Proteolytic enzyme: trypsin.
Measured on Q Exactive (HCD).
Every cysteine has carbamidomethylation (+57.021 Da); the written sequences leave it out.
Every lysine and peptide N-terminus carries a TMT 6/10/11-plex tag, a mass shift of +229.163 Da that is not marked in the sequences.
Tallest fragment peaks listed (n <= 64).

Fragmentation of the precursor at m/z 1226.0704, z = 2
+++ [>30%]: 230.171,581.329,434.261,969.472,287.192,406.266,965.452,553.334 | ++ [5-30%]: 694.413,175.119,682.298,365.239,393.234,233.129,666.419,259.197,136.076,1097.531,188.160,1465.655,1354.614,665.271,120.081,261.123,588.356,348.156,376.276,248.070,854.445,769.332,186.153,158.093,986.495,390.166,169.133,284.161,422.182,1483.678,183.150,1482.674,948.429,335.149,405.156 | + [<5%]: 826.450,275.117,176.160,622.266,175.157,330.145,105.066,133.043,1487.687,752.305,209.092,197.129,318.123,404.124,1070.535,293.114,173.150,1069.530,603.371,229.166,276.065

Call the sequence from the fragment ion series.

Precursor at m/z 1226.0704 and 2+, hence neutral mass 2450.126 Da.

y series | from C-terminus | start H2O + H+ (19.018):
y1 175.119: +156.101 = R
y2 335.149: +160.030 = C(+57.02)
y3 422.182: +87.033 = S
y5 682.298: +260.116 = a gap that may be L/I + M(+15.99), or P + Y (this step gives no order)
y6 769.332: +87.034 = S
y8 965.452: +196.120 = a gap that may be P + V (this step gives no order)
y(n) 1354.614: +389.162 = an unassigned stretch
y(n) 1482.674: +128.060 = Q
Whole peptide (MH+) minus the last y ion: 968.46 = an unassigned stretch

b series from the N-terminal end, starting value H+ (1.007):
b1 287.192: +286.185 = G with the terminal +229.16
b2 434.261: +147.069 = F
b3 581.329: +147.068 = F
b4 694.413: +113.084 = L/I
b5 854.445: +160.032 = C(+57.02)
b6 969.472: +115.027 = D
b7 1097.531: +128.059 = Q

Reading, N- to C-terminus: GFFLCDQ{389.162}{196.120}S{260.116}SCR (unresolved stretches are given as masses). L is written for L/I.

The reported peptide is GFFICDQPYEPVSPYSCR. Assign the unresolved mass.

PYE weighs 389.159, for the gap of 389.162.
PV weighs 196.121, for the gap of 196.120.
PY weighs 260.116, for the gap of 260.116.
Total: 2450.124 Da calculated, 2450.126 Da from the precursor.

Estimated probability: 0.99
Ions assigned: [(120.081, "imm F"), (133.043, "imm C(cam)"), (136.076, "imm Y"), (158.093, "y1-NH3"), (169.133, "int. PV-CO"), (175.119, "y1"), (197.129, "int. PV"), (230.171, "whole tag"), (233.129, "int. PY-CO"), (248.070, "int. SC"), (259.197, "a1"), (261.123, "int. PY"), (276.065, "int. CD"), (284.161, "int. PVS"), (287.192, "b1"), (293.114, "int. YE"), (318.123, "y2-NH3"), (330.145, "int. SPY-H2O"), (335.149, "y2"), (348.156, "int. SPY"), (390.166, "int. PYE"), (404.124, "int. CDQ"), (405.156, "y3-NH3"), (406.266, "a2"), (422.182, "y3"), (434.261, "b2"), (553.334, "a3"), (581.329, "b3"), (665.271, "y5-NH3"), (666.419, "a4"), (682.298, "y5"), (694.413, "b4"), (752.305, "y6-NH3"), (769.332, "y6"), (826.450, "a5"), (854.445, "b5"), (948.429, "y8-NH3"), (965.452, "y8"), (969.472, "b6"), (1069.530, "a7"), (1070.535, "a7 M+1"), (1097.531, "b7"), (1354.614, "y11"), (1465.655, "y12-NH3"), (1482.674, "y12"), (1483.678, "y12 M+1")]